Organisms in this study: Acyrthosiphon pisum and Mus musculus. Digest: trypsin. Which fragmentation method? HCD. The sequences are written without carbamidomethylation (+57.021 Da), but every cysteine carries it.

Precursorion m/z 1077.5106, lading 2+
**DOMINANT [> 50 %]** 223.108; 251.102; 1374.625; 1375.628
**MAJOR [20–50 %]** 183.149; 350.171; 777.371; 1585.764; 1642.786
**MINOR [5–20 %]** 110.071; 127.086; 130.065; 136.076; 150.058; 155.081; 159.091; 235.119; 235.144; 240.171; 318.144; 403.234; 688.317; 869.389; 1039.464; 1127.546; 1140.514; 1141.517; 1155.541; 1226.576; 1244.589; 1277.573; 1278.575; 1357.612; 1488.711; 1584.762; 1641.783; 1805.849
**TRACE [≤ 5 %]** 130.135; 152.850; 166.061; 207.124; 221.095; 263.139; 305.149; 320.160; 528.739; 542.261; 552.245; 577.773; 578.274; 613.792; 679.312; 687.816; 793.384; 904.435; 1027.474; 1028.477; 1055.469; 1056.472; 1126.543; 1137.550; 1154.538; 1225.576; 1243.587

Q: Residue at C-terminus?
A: Residue: methionine (M).

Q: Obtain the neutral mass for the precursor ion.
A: (m/z − 1.00728) × 2 = 2153.007 Da.

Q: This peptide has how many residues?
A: A total of 18 residues.

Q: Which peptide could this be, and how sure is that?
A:
1. SYVYGPIPHTFDRDWVAM | 0.99

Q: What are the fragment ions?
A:
| m/z | ion |
|---|---|
| 150.06 | y1 |
| 221.10 | y2 |
| 320.16 | y3 |
| 777.37 | y6 |
| 1039.46 | y8 |
| 1140.51 | y9 |
| 1277.57 | y10 |
| 1374.63 | y11 |
| 687.82 | y11(2+) |
| 1584.76 | y13 |
| 1641.78 | y14 |
| 251.10 | b2 |
| 350.17 | b3 |
| 552.25 | b5-H2O |
| 223.11 | a2 |
| 127.09 | internal-GP-CO |
| 155.08 | internal-GP |
| 207.12 | internal-PH-CO |
| 235.12 | internal-PH |
| 235.14 | internal-YV-CO |
| 263.14 | internal-YV |
| 318.14 | internal-YGP |
| 110.07 | immonium H |
| 136.08 | immonium Y |
| 159.09 | immonium W |
| 1141.52 | y9 iso1 |
| 1278.58 | y10 iso1 |

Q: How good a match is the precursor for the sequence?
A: The error is +1.2 ppm, given a calculated m/z of 1077.5093.

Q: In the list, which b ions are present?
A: b2 and b3.